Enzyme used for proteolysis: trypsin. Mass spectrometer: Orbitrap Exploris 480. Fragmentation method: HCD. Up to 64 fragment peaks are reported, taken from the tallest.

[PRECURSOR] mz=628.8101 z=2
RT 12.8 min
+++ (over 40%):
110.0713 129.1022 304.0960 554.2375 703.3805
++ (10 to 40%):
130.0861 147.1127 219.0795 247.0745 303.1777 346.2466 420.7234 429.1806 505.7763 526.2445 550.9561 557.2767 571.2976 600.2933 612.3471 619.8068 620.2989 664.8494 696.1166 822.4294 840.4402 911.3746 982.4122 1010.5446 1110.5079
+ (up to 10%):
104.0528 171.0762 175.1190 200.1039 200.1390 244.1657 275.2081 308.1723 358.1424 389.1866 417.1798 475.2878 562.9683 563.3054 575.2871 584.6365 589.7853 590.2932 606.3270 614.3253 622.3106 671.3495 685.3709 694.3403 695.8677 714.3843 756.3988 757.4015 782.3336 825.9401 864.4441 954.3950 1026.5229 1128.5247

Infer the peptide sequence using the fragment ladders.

With a charge of 2+, the precursor at m/z 628.8101 amounts to 1255.606 Da as a neutral molecule.

y ladder from the C-terminus, baseline water + proton = 19.018:
y1 147.1127: +128.0949 = K
y2 275.2081: +128.0954 = K
y3 346.2466: +71.0385 = A
y4 475.2878: +129.0412 = E
y5 606.3270: +131.0392 = M
y6 703.3805: +97.0535 = P
y7 840.4402: +137.0597 = H
y9 1010.5446: +170.1044 = a mass that would fit A + V, or G + L/I
Last y -> MH+ (whole peptide): 246.07 = a mass that would fit D + M

The b series is read from the N-terminus and starts from a proton (1.007):
b2 247.0745: +246.0672 = a mass that would fit D + M
b3 304.0960: +57.0215 = G
b4 417.1798: +113.0838 = L/I
b5 554.2375: +137.0577 = H
b7 782.3336: +228.0961 = a mass that would fit D + L/I, or E + V, or M + P, or N + N
b8 911.3746: +129.0410 = E
b9 982.4122: +71.0376 = A
b10 1110.5079: +128.0957 = K
Beyond the last b ion, up to the whole peptide (MH+, less water): 128.09 = K

Partial sequence: (246.0672 Da)GLHPMEAKK. Any L could be I.

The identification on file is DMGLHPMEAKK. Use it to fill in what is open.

- DM: calculated 246.067, observed 246.0672
Calculated mass 1255.605 Da; observed 1255.606 Da.

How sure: almost certain, 99%
Peak identities: imm M 104.0528, imm H 110.0713, y1-H2O 129.1022, y1-NH3 130.0861, y1 147.1127, int AK 200.1390, a2 219.0795, b2 247.0745, y2 275.2081, b3 304.0960, int GLH 308.1723, y3 346.2466, int PME 358.1424, a4 389.1866, b4 417.1798, y7²⁺ 420.7234, int PMEA 429.1806, y4 475.2878, y9²⁺ 505.7763, a5 526.2445, b5 554.2375, int PMEAK 557.2767, y10²⁺ 571.2976, y5 606.3270, parent-H2O²⁺ 619.8068, parent-NH3²⁺ 620.2989, y6-H2O 685.3709, y6 703.3805, b7 782.3336, y7-H2O 822.4294, y7 840.4402, b8 911.3746, b9 982.4122, y9 1010.5446, b10 1110.5079